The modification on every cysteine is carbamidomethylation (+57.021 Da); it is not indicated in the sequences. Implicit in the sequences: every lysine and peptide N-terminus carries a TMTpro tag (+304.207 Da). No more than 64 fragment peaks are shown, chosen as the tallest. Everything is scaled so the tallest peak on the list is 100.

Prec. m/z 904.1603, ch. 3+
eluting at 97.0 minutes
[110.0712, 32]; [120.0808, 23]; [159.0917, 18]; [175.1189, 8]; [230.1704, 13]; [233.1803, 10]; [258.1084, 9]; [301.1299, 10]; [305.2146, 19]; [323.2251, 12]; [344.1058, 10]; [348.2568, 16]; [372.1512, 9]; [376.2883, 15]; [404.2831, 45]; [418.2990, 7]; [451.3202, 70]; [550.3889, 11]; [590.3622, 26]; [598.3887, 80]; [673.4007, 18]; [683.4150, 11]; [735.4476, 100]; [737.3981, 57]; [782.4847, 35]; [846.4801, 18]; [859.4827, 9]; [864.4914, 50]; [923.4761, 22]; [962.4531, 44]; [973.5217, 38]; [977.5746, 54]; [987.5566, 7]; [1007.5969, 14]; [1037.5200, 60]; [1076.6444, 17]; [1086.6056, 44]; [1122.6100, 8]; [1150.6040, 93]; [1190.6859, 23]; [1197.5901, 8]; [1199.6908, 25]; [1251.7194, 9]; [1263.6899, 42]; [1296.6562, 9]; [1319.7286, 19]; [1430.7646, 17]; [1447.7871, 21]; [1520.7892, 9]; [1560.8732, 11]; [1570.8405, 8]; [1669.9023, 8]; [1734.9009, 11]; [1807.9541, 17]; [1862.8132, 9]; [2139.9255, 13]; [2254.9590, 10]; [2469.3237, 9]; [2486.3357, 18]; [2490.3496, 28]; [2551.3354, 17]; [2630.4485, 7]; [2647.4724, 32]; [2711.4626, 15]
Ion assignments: 451.32 [y1], 598.39 [y2], 735.45 [y3], 864.49 [y4], 977.57 [y5], 1076.64 [y6], 1190.69 [y7], 1319.73 [y8], 1447.79 [y9], 1560.87 [y10], 404.28 [b1], 590.36 [b2], 737.40 [b3], 923.48 [b4], 1037.52 [b5], 1150.60 [b6], 1263.69 [b7], 1520.79 [b9], 846.48 [y4-H2O], 1430.76 [y9-NH3], 673.40 [b3-CH4SO], 859.48 [b4-CH4SO], 973.52 [b5-CH4SO], 1086.61 [b6-CH4SO], 1199.69 [b7-CH4SO], 1570.84 [b10-CH4SO], 1669.90 [b11-CH4SO], 376.29 [a1], 1122.61 [a6], 258.11 [QE internal], 301.13 [WN internal], 372.15 [QEN internal], 110.07 [H immonium], 120.08 [F immonium], 159.09 [W immonium], 305.21 [whole tag]
Sequences that fit:
- VWM[Oxidation]WNLIQENVLEHFK (prob. 99%)
Mods: oxidation on M3 | Mass error: -0.3 ppm | Source protein: Metabolism of cobalamin associated A (Mmaa, A0ABK0LT57) | Location: 372-387 | Protein's organism: Rattus norvegicus | Residues the ladder does not order: none

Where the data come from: Taxonomy: Rattus norvegicus. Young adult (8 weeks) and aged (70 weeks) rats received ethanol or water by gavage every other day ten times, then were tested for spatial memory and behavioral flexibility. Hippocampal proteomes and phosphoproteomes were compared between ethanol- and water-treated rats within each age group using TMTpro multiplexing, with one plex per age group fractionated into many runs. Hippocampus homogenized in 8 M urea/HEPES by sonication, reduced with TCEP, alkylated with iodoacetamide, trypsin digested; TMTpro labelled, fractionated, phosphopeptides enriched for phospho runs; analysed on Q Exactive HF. Experimental condition: material: hippocampus; time: aged (70 weeks old at start); tmt mix: ethanol gavage and water gavage rats; fraction: 5. The proteins had been digested by trypsin. The peptides were measured on Q Exactive HF.